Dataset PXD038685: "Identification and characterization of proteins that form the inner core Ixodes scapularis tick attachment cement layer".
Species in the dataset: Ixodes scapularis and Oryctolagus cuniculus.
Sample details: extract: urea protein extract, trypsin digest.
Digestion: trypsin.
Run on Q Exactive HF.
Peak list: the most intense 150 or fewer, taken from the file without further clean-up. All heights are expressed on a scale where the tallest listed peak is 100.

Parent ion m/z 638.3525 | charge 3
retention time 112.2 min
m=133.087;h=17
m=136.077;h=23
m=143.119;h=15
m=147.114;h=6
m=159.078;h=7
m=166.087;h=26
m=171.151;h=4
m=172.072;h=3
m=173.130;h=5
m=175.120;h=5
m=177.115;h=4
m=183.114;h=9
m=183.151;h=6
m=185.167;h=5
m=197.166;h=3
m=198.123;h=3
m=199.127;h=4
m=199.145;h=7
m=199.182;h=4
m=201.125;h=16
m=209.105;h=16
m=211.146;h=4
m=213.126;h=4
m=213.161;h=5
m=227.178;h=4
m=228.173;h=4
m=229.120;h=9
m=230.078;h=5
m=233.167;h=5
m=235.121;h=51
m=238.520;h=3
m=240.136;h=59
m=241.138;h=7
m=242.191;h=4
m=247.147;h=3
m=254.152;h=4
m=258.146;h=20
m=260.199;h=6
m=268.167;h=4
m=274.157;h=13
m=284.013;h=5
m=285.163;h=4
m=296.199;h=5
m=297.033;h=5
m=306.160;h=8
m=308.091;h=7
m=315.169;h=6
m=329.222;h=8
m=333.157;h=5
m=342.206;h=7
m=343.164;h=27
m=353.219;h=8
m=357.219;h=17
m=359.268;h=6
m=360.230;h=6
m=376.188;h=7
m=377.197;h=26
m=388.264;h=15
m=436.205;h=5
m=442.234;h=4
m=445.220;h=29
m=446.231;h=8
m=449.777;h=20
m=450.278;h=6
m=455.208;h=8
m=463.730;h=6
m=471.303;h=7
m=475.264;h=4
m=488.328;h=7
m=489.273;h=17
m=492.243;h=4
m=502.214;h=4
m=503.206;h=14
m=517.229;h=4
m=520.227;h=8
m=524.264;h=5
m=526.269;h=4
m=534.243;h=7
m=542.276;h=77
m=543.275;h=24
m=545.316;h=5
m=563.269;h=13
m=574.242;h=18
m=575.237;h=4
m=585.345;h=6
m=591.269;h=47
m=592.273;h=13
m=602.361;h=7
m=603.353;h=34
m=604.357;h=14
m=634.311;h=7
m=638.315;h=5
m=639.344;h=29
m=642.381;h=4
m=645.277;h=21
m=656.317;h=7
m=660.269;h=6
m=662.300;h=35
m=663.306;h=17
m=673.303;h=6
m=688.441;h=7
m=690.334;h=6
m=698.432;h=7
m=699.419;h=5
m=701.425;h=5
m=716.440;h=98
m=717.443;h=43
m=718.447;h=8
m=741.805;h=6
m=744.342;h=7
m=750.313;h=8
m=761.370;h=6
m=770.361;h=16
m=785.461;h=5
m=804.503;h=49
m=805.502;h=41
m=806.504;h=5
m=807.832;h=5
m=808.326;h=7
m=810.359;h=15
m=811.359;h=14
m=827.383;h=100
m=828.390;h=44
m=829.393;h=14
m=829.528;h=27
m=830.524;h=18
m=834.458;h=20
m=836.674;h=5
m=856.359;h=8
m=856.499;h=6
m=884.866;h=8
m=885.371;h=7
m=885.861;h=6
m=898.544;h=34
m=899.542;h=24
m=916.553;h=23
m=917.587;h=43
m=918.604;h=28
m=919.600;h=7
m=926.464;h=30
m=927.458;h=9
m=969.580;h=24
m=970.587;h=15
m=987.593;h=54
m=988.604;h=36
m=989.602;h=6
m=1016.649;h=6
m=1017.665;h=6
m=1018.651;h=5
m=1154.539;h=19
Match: KVFLDLLSAVGNNPHAAF
How sure: confident, 99%
Modified residues: none
Precursor error: +7.8 ppm
Explained intensity: 57%
Cleavages seen: 13 of 17
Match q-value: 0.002
Measured neutral mass: 1912.036 Da
Order not shown by the fragments: K1-V2, F3-L4, H15-A17
Peak labels: 159.078 -> internal SA | 166.087 -> y1 | 172.072 -> internal GN | 173.130 -> internal LS-CO | 183.114 -> internal LS-H2O | 199.182 -> internal LL-CO | 201.125 -> internal LS | 209.105 -> internal HA | 211.146 -> b2-NH3 | 227.178 -> internal LL | 228.173 -> b2 | 229.120 -> internal LD | 235.121 -> internal PH | 240.136 -> internal SAV-H2O | 241.138 -> internal SAV-H2O M+1 | 247.147 -> internal VF | 258.146 -> internal SAV | 306.160 -> internal PHA | 315.169 -> internal SAVG | 342.206 -> internal LDL | 360.230 -> internal VFL | 376.188 -> internal FLD | 377.197 -> internal PHAA | 445.220 -> y4 | 449.777 -> b8-H2O^2 | 450.278 -> b8-H2O^2 M+1 | 463.730 -> y9^2 | 471.303 -> b4-NH3 | 488.328 -> b4 | 489.273 -> internal FLDL | 542.276 -> y5 | 543.275 -> y5 M+1 | 585.345 -> b5-H2O | 603.353 -> b5 | 604.357 -> b5 M+1 | 656.317 -> y6 | 688.441 -> a6 | 698.432 -> b6-H2O | 699.419 -> b6-NH3 | 716.440 -> b6 | 717.443 -> b6 M+1 | 718.447 -> b6 M+2 | 770.361 -> y7 | 810.359 -> y8-NH3 | 811.359 -> y8-NH3 M+1 | 827.383 -> y8 | 828.390 -> y8 M+1 | 829.393 -> y8 M+2 | 829.528 -> b7 | 830.524 -> b7 M+1 | 898.544 -> b8-H2O | 899.542 -> b8-H2O M+1 | 916.553 -> b8 | 926.464 -> y9 | 969.580 -> b9-H2O | 970.587 -> b9-H2O M+1 | 987.593 -> b9 | 988.604 -> b9 M+1 | 989.602 -> b9 M+2